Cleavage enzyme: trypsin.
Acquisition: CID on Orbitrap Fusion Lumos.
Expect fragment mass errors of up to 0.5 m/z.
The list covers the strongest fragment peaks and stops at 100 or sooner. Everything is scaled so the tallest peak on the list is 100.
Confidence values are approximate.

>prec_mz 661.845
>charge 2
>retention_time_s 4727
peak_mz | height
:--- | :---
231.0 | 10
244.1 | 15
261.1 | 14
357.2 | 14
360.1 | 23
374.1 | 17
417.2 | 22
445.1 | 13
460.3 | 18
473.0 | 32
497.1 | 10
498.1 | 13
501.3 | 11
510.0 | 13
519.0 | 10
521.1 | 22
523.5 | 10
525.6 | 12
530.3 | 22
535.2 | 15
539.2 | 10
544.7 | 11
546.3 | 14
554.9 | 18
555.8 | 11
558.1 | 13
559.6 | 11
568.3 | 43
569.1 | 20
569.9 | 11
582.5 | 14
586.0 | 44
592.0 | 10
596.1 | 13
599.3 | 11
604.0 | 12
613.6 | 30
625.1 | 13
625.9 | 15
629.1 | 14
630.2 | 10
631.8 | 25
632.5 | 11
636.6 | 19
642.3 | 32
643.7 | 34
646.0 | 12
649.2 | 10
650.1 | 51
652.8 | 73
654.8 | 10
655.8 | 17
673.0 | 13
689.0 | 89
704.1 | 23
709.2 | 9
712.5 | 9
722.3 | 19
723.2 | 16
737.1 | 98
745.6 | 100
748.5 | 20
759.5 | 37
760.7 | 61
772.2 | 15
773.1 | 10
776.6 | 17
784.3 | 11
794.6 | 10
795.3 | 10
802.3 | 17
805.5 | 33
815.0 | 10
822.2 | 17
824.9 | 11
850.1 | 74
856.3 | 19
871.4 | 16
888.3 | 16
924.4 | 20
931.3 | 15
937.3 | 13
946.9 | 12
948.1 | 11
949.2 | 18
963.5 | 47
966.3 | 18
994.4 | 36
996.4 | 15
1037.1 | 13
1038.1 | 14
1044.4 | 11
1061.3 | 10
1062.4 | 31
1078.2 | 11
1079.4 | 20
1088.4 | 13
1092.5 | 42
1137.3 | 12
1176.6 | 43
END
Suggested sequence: TEELLSEFINK
Probability correct: 99%
Modifications: none | Monoisotopic mass: 1321.6765 Da | Explained intensity: 32% | Cleavages seen: 9 of 10 | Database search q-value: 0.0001 | Residues whose order the peaks leave open: T1-E2
Peak labels: [(231.0, "b2"), (261.1, "y2"), (360.1, "b3"), (374.1, "y3"), (445.1, "a4"), (473.0, "b4"), (521.1, "y4"), (586.0, "b5"), (650.1, "y5"), (652.8, "precursor-H2O^2"), (737.1, "y6"), (802.3, "b7"), (850.1, "y7"), (931.3, "b8-H2O"), (949.2, "b8"), (963.5, "y8"), (1044.4, "b9-H2O"), (1062.4, "b9"), (1092.5, "y9"), (1176.6, "b10")]